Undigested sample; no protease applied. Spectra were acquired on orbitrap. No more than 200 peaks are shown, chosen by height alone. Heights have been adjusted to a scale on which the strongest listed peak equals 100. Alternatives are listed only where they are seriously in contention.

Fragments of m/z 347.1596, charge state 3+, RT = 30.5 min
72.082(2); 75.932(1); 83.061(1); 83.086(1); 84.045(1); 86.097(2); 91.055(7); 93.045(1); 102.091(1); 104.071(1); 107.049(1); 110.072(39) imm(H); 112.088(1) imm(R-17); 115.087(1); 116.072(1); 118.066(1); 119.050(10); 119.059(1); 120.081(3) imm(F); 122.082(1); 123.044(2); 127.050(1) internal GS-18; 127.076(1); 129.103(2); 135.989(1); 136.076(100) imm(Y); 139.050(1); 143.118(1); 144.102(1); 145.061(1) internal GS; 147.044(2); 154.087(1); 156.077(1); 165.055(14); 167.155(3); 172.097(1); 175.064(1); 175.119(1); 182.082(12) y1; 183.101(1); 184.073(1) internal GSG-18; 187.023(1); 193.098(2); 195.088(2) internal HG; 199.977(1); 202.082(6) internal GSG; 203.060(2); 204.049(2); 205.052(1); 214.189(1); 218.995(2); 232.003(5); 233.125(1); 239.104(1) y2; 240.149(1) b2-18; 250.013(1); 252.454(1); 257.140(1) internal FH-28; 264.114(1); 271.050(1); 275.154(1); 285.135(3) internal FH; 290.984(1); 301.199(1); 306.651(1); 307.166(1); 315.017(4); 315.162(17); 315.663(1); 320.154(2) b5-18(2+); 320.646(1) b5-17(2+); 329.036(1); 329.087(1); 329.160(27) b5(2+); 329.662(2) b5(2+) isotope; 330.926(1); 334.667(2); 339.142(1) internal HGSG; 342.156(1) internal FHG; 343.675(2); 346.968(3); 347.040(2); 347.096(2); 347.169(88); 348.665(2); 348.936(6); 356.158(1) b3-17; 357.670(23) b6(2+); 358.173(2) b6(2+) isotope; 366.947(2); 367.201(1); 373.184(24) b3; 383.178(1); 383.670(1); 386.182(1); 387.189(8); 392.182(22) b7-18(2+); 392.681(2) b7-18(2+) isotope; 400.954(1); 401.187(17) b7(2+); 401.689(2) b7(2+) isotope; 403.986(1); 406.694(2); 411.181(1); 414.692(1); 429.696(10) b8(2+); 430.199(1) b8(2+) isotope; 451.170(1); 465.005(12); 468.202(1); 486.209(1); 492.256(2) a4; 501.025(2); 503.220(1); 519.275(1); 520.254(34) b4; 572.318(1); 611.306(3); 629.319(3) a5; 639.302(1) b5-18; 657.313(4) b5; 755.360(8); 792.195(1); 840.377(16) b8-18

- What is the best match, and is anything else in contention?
  RTDFHGSGY (confident)

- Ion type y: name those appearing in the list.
  y1 and y2.

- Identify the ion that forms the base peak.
  The ion imm(Y) accounts for m/z 136.076: the immonium ion of tyrosine.